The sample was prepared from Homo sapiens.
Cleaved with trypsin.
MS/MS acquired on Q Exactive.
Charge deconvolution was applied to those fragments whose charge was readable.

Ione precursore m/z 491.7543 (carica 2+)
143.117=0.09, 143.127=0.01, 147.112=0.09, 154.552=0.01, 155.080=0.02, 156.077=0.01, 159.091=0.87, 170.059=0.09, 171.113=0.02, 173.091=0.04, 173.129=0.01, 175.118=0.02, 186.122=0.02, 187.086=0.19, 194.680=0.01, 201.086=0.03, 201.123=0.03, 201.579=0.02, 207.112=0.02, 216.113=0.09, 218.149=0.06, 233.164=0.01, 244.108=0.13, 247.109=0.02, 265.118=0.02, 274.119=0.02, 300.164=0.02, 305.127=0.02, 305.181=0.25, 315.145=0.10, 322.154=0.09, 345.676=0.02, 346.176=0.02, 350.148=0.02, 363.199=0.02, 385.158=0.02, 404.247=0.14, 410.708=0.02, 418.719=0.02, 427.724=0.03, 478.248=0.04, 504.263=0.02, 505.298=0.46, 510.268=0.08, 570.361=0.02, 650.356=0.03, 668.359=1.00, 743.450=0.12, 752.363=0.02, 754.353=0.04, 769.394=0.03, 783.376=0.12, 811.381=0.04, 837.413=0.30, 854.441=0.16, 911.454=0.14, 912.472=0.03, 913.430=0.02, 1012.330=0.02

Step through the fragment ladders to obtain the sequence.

From precursor m/z 491.7543 and charge 2+, the neutral mass comes to 981.494 Da.

y ladder, starting at 19.018 for water plus a proton, read from the C-terminus:
y1 147.112: +128.094 = K
y2 218.149: +71.037 = A
y3 305.181: +87.032 = S
y4 404.247: +99.066 = V
y5 505.298: +101.051 = T
y6 668.359: +163.061 = Y
y7 854.441: +186.082 = W
y8 911.454: +57.013 = G
From the last y ion to the intact peptide (MH+): 71.05 = A

With a calculated mass of 981.492 Da, AGWYTVSAK is the matched peptide.

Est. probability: 99%
Fragment annotation: y6 (668.359) | immonium W (159.091) | y5 (505.298) | y7-17 (837.413) | y3 (305.181) | y7 (854.441) | y4 (404.247) | y8 (911.454) | internal GW (244.108) | b3 (315.145) | y1 (147.112) | internal WY-28 (322.154) | internal GW-28 (216.113) | y2 (218.149) | y6-18 (650.356) | y2-17 (201.123) | y7^2+ (427.724) | y7-18^2+ (418.719) | internal WY (350.148) | internal YT (265.118) | internal YT-18 (247.109)